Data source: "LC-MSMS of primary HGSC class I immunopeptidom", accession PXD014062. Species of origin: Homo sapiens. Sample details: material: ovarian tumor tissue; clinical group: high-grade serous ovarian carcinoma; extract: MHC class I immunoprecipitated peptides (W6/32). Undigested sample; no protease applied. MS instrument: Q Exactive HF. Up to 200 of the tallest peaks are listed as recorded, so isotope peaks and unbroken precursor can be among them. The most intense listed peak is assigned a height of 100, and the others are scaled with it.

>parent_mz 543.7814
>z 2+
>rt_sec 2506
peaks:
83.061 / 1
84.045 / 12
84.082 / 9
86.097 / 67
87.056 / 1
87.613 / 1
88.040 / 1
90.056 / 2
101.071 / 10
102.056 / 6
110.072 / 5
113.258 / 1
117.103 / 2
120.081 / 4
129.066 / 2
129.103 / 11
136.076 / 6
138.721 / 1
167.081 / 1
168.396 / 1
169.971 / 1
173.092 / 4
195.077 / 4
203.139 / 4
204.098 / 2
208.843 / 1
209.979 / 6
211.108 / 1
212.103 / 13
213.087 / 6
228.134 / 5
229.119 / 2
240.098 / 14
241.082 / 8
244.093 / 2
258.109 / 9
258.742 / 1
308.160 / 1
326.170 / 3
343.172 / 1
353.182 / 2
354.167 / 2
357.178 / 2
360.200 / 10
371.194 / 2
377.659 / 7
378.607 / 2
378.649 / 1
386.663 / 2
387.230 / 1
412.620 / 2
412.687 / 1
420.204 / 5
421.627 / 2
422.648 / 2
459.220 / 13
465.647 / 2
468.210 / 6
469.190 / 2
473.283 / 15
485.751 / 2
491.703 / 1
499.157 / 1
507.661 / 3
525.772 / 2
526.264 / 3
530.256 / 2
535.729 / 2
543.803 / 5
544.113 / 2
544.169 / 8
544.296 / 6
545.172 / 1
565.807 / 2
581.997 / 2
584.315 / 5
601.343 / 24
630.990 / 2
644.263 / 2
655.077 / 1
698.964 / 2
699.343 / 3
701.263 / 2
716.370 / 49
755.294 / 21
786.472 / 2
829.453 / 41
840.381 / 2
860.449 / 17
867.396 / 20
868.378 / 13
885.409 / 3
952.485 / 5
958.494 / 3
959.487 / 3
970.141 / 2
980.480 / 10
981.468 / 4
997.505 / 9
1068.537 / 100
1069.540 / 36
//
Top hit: QEIDQLRNA
Posterior probability: 99%
Modified residues: none
Elemental formula: C44H75N15O17
Monoisotopic mass: 1085.5465 Da
Precursor error: +1.6 ppm
Bonds covered: 8 of 8
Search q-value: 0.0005
Source protein: Progesterone-induced-blocking factor 1 (PIBF1, Q8WXW3)
Measured neutral mass: 1085.548 Da
Identified fragments:
mz,ion
84.045,E-H2O immonium
86.097,L/I immonium
87.056,N immonium
88.040,D immonium
90.056,y1
101.071,a1
102.056,E immonium
204.098,y2
229.119,internal ID
240.098,b2-H2O
241.082,b2-NH3
244.093,internal DQ
258.109,b2
343.172,y3-NH3
353.182,b3-H2O
354.167,b3-NH3
357.178,internal IDQ
360.200,y3
371.194,b3
468.210,b4-H2O
469.190,b4-NH3
473.283,y4
584.315,y5-NH3
601.343,y5
699.343,y6-NH3
716.370,y6
829.453,y7
958.494,y8
980.480,b8-NH3
997.505,b8